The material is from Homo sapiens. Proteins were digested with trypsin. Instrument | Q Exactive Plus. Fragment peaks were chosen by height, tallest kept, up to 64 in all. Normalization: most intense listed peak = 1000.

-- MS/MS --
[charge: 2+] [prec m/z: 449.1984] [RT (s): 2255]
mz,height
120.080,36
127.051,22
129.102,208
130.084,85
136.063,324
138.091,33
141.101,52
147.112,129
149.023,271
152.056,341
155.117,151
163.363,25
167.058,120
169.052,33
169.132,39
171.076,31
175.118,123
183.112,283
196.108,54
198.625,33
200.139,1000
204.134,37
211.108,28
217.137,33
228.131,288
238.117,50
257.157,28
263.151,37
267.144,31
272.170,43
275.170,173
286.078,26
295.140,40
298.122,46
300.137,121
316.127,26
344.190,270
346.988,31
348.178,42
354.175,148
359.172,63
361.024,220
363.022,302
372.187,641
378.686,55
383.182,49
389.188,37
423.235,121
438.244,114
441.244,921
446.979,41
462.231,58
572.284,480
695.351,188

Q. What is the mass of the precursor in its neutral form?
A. The expression (m/z − 1.00728) × 2 evaluates to 896.382 Da.

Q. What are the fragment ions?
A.
| m/z | ion |
|---|---|
| 129.102 | y1-18 |
| 130.084 | y1-17 |
| 147.112 | y1 |
| 200.139 | a2 |
| 204.134 | y2 |
| 211.108 | b2-17 |
| 228.131 | b2 |
| 257.157 | y3-18 |
| 275.170 | y3 |
| 344.190 | y4-98 |
| 359.172 | b3 |
| 441.244 | y5-98 |
| 572.284 | y6-98 |

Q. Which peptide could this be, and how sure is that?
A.
#1 NLMPS(ph)AGK - secure

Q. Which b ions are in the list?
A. b2 and b3.

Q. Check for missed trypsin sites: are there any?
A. None.